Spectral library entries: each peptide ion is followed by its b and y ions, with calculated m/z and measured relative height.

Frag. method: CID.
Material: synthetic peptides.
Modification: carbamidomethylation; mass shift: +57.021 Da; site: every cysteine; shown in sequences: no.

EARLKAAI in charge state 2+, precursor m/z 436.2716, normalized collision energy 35
132.102 | 70 <y1>; 203.139 | 200 <y2>; 274.176 | 50 <y3>; 299.687 | 20 <b5²⁺>; 335.206 | 170 <b6²⁺>; 336.232 | 20 <y6²⁺>; 357.188 | 150 <b3>; 370.724 | 619 <b7²⁺>;
371.750 | 999 <y7²⁺>; 402.271 | 50 <y4>; 470.272 | 60 <b4>; 515.355 | 60 <y5>; 598.367 | 380 <b5>; 669.404 | 330 <b6>; 671.456 | 30 <y6>; 740.441 | 120 <b7>

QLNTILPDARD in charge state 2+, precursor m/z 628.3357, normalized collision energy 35
242.150 | 60 <b2>; 290.146 | 20 <y2>; 343.677 | 10 <y6²⁺>; 356.193 | 30 <b3>; 361.183 | 190 <y3>; 400.219 | 20 <y7²⁺>; 450.743 | 20 <y8²⁺>; 457.241 | 50 <b4>;
476.210 | 30 <y4>; 507.764 | 90 <y9²⁺>; 561.817 | 120 <b10²⁺>; 564.306 | 110 <y10²⁺>; 570.325 | 290 <b5>; 573.263 | 989 <y5>; 683.409 | 230 <b6>; 686.347 | 999 <y6>;
780.461 | 30 <b7>; 799.431 | 170 <y7>; 895.488 | 110 <b8>; 900.479 | 100 <y8>; 966.525 | 40 <b9>; 1014.521 | 180 <y9>; 1127.605 | 50 <y10>

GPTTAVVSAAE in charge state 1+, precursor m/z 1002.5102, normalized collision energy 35
357.177 | 23 <b4>; 428.214 | 35 <b5>; 476.235 | 12 <y5>; 527.282 | 93 <b6>; 575.304 | 12 <y6>; 626.351 | 244 <b7>; 713.383 | 93 <b8>; 747.388 | 23 <y8>;
784.420 | 441 <b9>; 855.457 | 999 <b10>

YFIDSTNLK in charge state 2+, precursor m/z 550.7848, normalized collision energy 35
238.147 | 10 <y4²⁺>; 311.139 | 450 <b2>; 374.240 | 10 <y3>; 395.719 | 10 <y7²⁺>; 424.223 | 80 <b3>; 475.287 | 30 <y4>; 539.250 | 50 <b4>; 562.320 | 90 <y5>;
677.346 | 380 <y6>; 790.430 | 999 <y7>; 937.499 | 50 <y8>; 954.457 | 10 <b8>

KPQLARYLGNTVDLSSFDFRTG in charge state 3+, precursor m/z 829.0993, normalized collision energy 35
333.188 | 23 <y3>; 354.214 | 23 <b3>; 458.712 | 46 <y8²⁺>; 467.298 | 23 <b4>; 480.257 | 929 <y4>; 485.795 | 46 <b8²⁺>; 571.327 | 93 <b10²⁺>; 572.767 | 46 <y10²⁺>;
595.283 | 139 <y5>; 622.301 | 116 <y11²⁺>; 671.385 | 279 <b12²⁺>; 672.825 | 46 <y12²⁺>; 694.436 | 46 <b6>; 728.899 | 813 <b13²⁺>; 729.847 | 116 <y13²⁺>; 742.352 | 186 <y6>;
758.357 | 23 <y14²⁺>; 785.441 | 418 <b14²⁺>; 814.899 | 93 <y15²⁺>; 857.499 | 23 <b7>; 872.473 | 93 <b16²⁺>; 916.416 | 488 <y8>; 946.007 | 70 <b17²⁺>; 970.583 | 70 <b8>;
974.482 | 46 <y17²⁺>; 1003.521 | 999 <b18²⁺>; 1010.000 | 116 <y18²⁺>; 1027.605 | 23 <b9>; 1029.500 | 418 <y9>; 1066.542 | 209 <y19²⁺>; 1077.055 | 46 <b19²⁺>; 1130.572 | 256 <y20²⁺>;
1141.648 | 46 <b10>; 1144.527 | 465 <y10>; 1179.098 | 627 <y21²⁺>; 1243.595 | 93 <y11>; 1341.764 | 23 <b12>; 1344.643 | 23 <y12>; 1456.791 | 23 <b13>

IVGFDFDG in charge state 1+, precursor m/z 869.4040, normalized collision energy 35
270.181 | 50 <b3>; 338.135 | 110 <y3>; 417.250 | 140 <b4>; 453.162 | 370 <y4>; 532.277 | 519 <b5>; 600.230 | 130 <y5>; 657.251 | 679 <y6>; 679.345 | 679 <b6>;
756.320 | 420 <y7>; 794.372 | 999 <b7>

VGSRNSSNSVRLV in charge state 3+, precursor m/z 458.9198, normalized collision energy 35
157.097 | 70 <b2>; 231.170 | 20 <y2>; 244.129 | 30 <b3>; 257.640 | 40 <b5²⁺>; 287.190 | 100 <y5²⁺>; 301.156 | 40 <b6²⁺>; 344.672 | 270 <b7²⁺>; 387.271 | 500 <y3>;
400.230 | 120 <b4>; 401.694 | 320 <b8²⁺>; 431.243 | 80 <y8²⁺>; 445.210 | 160 <b9²⁺>; 486.340 | 579 <y4>; 488.265 | 40 <y9²⁺>; 494.744 | 40 <b10²⁺>; 514.273 | 60 <b5>;
566.315 | 50 <y10²⁺>; 572.794 | 70 <b11²⁺>; 573.372 | 829 <y5>; 601.305 | 350 <b6>; 609.831 | 559 <y11²⁺>; 629.337 | 999 <b12²⁺>; 638.342 | 999 <y12²⁺>; 687.415 | 490 <y6>;
688.337 | 370 <b7>; 774.447 | 30 <y7>; 802.380 | 60 <b8>

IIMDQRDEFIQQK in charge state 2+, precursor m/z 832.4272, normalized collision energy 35
275.171 | 50 <y2>; 403.230 | 80 <y3>; 473.243 | 40 <b4>; 501.240 | 20 <b8²⁺>; 516.314 | 130 <y4>; 574.774 | 60 <b9²⁺>; 596.309 | 999 <y9²⁺>; 601.301 | 10 <b5>;
631.316 | 30 <b10²⁺>; 653.823 | 70 <y10²⁺>; 663.382 | 240 <y5>; 695.345 | 60 <b11²⁺>; 719.343 | 380 <y11²⁺>; 757.403 | 100 <b6>; 759.375 | 110 <b12²⁺>; 775.885 | 130 <y12²⁺>;
792.425 | 320 <y6>; 872.429 | 380 <b7>; 907.452 | 70 <y7>; 1001.472 | 340 <b8>; 1063.553 | 50 <y8>; 1148.541 | 370 <b9>; 1191.612 | 140 <y9>; 1261.625 | 739 <b10>;
1306.639 | 40 <y10>; 1389.683 | 450 <b11>; 1437.679 | 60 <y11>; 1517.742 | 140 <b12>

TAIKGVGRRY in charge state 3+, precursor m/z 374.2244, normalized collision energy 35
173.092 | 80 <b2>; 182.081 | 10 <y1>; 286.176 | 10 <b3>; 314.195 | 40 <b7²⁺>; 354.201 | 150 <y6²⁺>; 418.248 | 340 <y7²⁺>; 470.296 | 60 <b9²⁺>; 471.293 | 20 <b5>;
474.791 | 999 <y8²⁺>; 510.309 | 100 <y9²⁺>

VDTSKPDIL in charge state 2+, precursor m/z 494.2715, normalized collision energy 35
215.103 | 304 <b2>; 316.150 | 130 <b3>; 387.224 | 130 <y7²⁺>; 403.182 | 43 <b4>; 428.724 | 391 <b8²⁺>; 457.266 | 304 <y4>; 531.277 | 174 <b5>; 585.361 | 174 <y5>;
672.393 | 261 <y6>; 743.357 | 87 <b7>; 773.440 | 999 <y7>; 856.441 | 782 <b8>; 888.467 | 87 <y8>

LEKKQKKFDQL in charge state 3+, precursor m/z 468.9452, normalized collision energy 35
243.134 | 250 <b2>; 260.160 | 42 <y2>; 371.229 | 14 <b3>; 378.242 | 42 <b6²⁺>; 389.727 | 14 <y6²⁺>; 442.290 | 125 <b7²⁺>; 453.756 | 999 <y7²⁺>; 499.324 | 42 <b4>;
515.824 | 97 <b8²⁺>; 517.803 | 83 <y8²⁺>; 573.338 | 721 <b9²⁺>; 581.851 | 500 <y9²⁺>; 637.367 | 749 <b10²⁺>; 646.372 | 708 <y10²⁺>; 650.351 | 28 <y5>; 778.446 | 14 <y6>

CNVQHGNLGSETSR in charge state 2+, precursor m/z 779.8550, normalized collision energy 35
275.081 | 227 <b2>; 363.199 | 68 <y3>; 374.149 | 318 <b3>; 375.193 | 45 <y7²⁺>; 460.725 | 68 <y9²⁺>; 462.211 | 91 <b8²⁺>; 502.208 | 136 <b4>; 529.255 | 91 <y10²⁺>;
534.238 | 45 <b10²⁺>; 593.284 | 68 <y11²⁺>; 636.295 | 431 <y6>; 639.267 | 182 <b5>; 642.818 | 204 <y12²⁺>; 649.283 | 23 <b12²⁺>; 692.799 | 91 <b13²⁺>; 696.288 | 182 <b6>;
699.840 | 250 <y13²⁺>; 749.379 | 227 <y7>; 810.331 | 182 <b7>; 863.422 | 250 <y8>; 920.443 | 999 <y9>; 923.415 | 295 <b8>; 1057.502 | 908 <y10>; 1185.561 | 295 <y11>;
1196.511 | 68 <b11>; 1284.629 | 68 <y12>

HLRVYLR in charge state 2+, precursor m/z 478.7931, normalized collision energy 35
175.119 | 411 <y1>; 251.150 | 294 <b2>; 288.203 | 500 <y2>; 335.195 | 29 <b5²⁺>; 353.722 | 118 <y5²⁺>; 391.737 | 132 <b6²⁺>; 407.251 | 88 <b3>; 410.264 | 176 <y6²⁺>;
451.266 | 999 <y3>; 506.320 | 44 <b4>; 550.335 | 264 <y4>; 669.383 | 118 <b5>; 706.436 | 132 <y5>; 782.467 | 661 <b6>

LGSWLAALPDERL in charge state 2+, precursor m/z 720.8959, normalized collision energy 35
288.203 | 10 <y2>; 417.246 | 110 <y3>; 444.224 | 40 <b4>; 532.273 | 20 <y4>; 557.308 | 80 <b5>; 592.327 | 30 <y10²⁺>; 628.345 | 130 <b6>; 629.325 | 999 <y5>;
635.843 | 10 <y11²⁺>; 655.349 | 140 <b12²⁺>; 664.354 | 20 <y12²⁺>; 699.382 | 230 <b7>; 742.409 | 360 <y6>; 812.466 | 360 <b8>; 813.446 | 480 <y7>; 884.484 | 460 <y8>;
997.568 | 110 <y9>; 1024.546 | 50 <b10>